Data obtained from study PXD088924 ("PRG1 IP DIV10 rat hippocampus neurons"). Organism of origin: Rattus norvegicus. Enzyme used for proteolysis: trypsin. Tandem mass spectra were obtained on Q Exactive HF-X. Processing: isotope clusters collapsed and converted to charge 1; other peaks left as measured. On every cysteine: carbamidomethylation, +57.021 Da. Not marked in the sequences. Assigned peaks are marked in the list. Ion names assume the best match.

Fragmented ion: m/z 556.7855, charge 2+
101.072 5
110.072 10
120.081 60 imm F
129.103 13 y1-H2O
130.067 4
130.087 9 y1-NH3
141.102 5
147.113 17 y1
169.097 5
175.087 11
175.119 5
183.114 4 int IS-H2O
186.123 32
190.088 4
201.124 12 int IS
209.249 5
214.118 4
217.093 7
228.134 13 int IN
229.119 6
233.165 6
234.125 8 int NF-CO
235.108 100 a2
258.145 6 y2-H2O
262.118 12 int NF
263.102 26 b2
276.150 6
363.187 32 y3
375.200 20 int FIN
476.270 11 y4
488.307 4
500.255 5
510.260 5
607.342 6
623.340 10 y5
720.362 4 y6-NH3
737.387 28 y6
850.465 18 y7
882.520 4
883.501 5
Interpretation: DFINFISEK - confident
Elemental formula: C52H77N11O16; Precursor error: +1.3 ppm; Share of listed intensity explained: 73%; Bonds covered: 6 of 8; Protein match: Thioredoxin-related transmembrane protein 1 (Tmx1, A0A8I6A1Z5); Residues the ladder does not order: D1-F2, S7-E8